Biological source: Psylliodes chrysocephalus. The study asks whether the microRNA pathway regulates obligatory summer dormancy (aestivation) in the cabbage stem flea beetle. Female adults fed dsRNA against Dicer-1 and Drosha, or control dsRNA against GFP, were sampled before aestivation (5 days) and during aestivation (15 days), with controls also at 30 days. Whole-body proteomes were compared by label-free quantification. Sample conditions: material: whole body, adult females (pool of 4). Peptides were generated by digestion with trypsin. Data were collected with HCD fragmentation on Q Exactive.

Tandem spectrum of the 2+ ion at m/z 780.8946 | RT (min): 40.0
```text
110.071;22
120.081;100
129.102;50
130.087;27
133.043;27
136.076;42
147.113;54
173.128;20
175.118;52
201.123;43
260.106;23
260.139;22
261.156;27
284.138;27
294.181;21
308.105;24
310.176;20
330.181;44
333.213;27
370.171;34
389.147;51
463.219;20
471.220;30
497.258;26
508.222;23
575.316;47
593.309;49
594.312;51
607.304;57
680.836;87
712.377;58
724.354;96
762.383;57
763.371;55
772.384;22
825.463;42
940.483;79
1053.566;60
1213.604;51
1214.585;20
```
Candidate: ISFC[+57.0215]LDLHNQSVK
ID confidence: almost certain, 99%
Mods: carbamidomethylation on C4
Monoisotopic mass: 1559.7766 Da
Error: -1.3 ppm
Matched intensity: 66%
Bonds covered: 10 of 12
Organism: Psylliodes chrysocephalus
Observed mass: 1559.775 Da
Fragment ions: [(120.081, "imm F"), (724.354, "y12++"), (680.836, "y11++"), (940.483, "y8"), (1053.566, "y9"), (712.377, "y6"), (607.304, "y10++"), (147.113, "y1"), (389.147, "int. C[+57.0215]LD"), (1213.604, "y10"), (129.102, "y1-H2O"), (575.316, "y5"), (330.181, "b3-H2O"), (201.123, "b2"), (825.463, "y7"), (130.087, "y1-NH3"), (333.213, "y3"), (133.043, "imm C(cam)"), (308.105, "int. FC[+57.0215]"), (508.222, "b4"), (772.384, "precursor-NH3++"), (110.071, "imm H"), (173.128, "a2")]